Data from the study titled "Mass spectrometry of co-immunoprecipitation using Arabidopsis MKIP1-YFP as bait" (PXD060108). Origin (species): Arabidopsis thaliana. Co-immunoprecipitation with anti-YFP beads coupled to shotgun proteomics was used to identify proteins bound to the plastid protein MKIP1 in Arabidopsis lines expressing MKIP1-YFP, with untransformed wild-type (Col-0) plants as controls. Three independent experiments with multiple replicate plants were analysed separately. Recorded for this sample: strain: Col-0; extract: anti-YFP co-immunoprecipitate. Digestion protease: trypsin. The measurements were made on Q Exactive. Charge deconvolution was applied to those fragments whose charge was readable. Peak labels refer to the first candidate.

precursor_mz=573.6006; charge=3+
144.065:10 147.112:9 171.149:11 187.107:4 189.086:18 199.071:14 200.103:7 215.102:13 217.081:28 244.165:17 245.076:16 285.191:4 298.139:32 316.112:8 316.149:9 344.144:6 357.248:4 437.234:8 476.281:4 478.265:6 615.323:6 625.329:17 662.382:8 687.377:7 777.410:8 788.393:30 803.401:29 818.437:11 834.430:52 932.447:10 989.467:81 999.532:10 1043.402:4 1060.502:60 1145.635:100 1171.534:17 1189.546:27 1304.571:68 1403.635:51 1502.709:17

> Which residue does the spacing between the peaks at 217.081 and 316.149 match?
The gap amounts to 99.068; the matching residue is valine (V) at residue mass 99.068.

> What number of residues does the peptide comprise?
It has 16 residues.

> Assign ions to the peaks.
y1 147.112 | internal-VD-CO 187.107 | a2 189.086 | b2-H2O 199.071 | internal-VD 215.102 | b2 217.081 | y2 244.165 | internal-DE 245.076 | b3-H2O 298.139 | internal-DEA 316.112 | b3 316.149 | internal-VDE 344.144 | y4 478.265 | y5 615.323 | y7 803.401 | y8 932.447 | y9 989.467 | y10 1060.502 | y11-H2O 1171.534 | y11 1189.546 | y12 1304.571 | y13 1403.635 | y14 1502.709

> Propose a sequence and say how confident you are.
DTVVDEAGETSHSFPK
Estimated probability: 0.99

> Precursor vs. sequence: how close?
Calculated m/z: 573.6004; error: +0.3 ppm.

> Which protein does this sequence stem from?
Protein REDUCED CHLOROPLAST COVERAGE 1 (REC1, F4HS99), residues 158 to 173; number of other genes with the same peptide: 4.